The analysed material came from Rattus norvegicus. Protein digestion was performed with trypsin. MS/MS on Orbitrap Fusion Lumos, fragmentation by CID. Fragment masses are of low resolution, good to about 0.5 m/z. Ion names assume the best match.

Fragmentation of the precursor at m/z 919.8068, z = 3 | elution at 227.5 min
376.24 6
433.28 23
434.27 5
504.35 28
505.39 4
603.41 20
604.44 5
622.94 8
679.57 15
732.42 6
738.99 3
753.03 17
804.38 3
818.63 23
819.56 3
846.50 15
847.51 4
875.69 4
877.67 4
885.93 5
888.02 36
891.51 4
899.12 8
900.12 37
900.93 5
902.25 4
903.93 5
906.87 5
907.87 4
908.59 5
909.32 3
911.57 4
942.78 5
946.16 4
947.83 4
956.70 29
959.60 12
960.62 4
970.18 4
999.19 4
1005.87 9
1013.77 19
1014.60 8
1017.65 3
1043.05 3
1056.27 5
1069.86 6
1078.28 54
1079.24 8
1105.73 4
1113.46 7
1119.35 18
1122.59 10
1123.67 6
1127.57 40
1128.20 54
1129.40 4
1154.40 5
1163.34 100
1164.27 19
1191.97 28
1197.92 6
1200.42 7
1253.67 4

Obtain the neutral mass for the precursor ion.
2756.399 Da, where the mass equals 3 times (m/z − 1.00728).

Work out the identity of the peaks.
1163.34 b19(2+) | 1078.28 b17(2+) | 1128.20 y18(2+) | 1127.57 b18(2+) | 900.12 b14(2+) | 956.70 b15(2+) or y15-H2O(2+) | 1191.97 b20(2+) | 504.35 y3 | 433.28 y2 | 818.63 b13(2+) | 603.41 y4 | 1013.77 b16(2+) | 753.03 b12(2+) | 846.50 y6 | 679.57 b11(2+) | 959.60 y7 | 1122.59 y8 | 622.94 b10(2+) | 376.24 y1 | 1123.67 y8 iso1 | 732.42 y5 | 434.27 y2 iso1 | 960.62 y7 iso1 | 1253.67 y9 | 847.51 y6 iso1 | 505.39 y3 iso1

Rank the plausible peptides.
[+229.1629]-DGTTHSTSLDLFMYLNEVAGK[+229.1629]
Match probability: 0.99
Close rivals: -

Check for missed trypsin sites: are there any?
Missed sites: 0.